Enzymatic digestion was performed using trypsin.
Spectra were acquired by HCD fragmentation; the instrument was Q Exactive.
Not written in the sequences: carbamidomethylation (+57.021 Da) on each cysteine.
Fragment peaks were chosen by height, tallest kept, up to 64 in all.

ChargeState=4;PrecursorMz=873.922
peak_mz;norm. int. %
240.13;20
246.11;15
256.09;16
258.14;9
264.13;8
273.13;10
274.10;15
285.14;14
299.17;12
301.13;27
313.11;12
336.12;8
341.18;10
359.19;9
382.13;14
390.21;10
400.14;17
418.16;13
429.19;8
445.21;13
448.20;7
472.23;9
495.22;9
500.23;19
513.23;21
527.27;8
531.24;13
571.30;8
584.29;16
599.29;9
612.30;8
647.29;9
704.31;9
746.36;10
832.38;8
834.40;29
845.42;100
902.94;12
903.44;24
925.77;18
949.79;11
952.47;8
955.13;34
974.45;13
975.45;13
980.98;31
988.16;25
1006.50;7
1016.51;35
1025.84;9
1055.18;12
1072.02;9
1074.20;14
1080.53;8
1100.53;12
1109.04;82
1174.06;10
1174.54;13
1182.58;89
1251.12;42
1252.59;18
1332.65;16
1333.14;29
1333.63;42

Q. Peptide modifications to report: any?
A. No.

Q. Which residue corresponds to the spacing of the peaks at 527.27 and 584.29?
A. Taking the difference yields 57.02, in agreement with glycine (G), residue mass 57.02.

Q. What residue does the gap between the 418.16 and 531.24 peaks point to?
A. Subtraction gives 113.08, which matches the residue mass of leucine or isoleucine (L/I) (113.08).

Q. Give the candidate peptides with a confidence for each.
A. GDTGSLVAQYHFGQAGVDSLRPYVEGGFGHQSR [99%]

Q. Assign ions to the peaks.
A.
240.13,int GSL-H2O
246.11,a3
256.09,b3-H2O
258.14,int GSL
264.13,y4²⁺
273.13,int YH-CO
274.10,b3
285.14,int HF
299.17,int VAQ
301.13,int YH
313.11,b4-H2O
359.19,int TGSL
390.21,y3
400.14,b5-H2O
418.16,b5
429.19,int QYH
445.21,y12³⁺
448.20,int YHF
500.23,int AQYH
513.23,b6-H2O
527.27,y4
531.24,b6
584.29,y5
612.30,b7-H2O
834.40,y23³⁺
845.42,y15²⁺
902.94,y16²⁺
903.44,y16²⁺+i
952.47,y17²⁺
955.13,y26³⁺
974.45,y9
975.45,b10-NH3
980.98,y18²⁺
988.16,y27³⁺
1016.51,y19²⁺
1025.84,y28³⁺
1072.02,b21-NH3²⁺
1080.53,b21²⁺
1100.53,y21-NH3²⁺
1109.04,y21²⁺
1174.06,y22-NH3²⁺
1182.58,y22²⁺
1251.12,y23²⁺
1332.65,y24²⁺
1333.14,y24²⁺+i
1333.63,b13

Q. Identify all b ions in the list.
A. b3, b5, b6, b13 and b21.

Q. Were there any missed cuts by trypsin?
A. Count: 0.

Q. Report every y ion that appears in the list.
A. y3, y4, y5, y9, y12, y15, y16, y17, y18, y19, y21, y22, y23, y24, y26, y27 and y28.

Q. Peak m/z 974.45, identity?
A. m/z 974.45 is y9: the last 9 residues (EGGFGHQSR), charge 1+.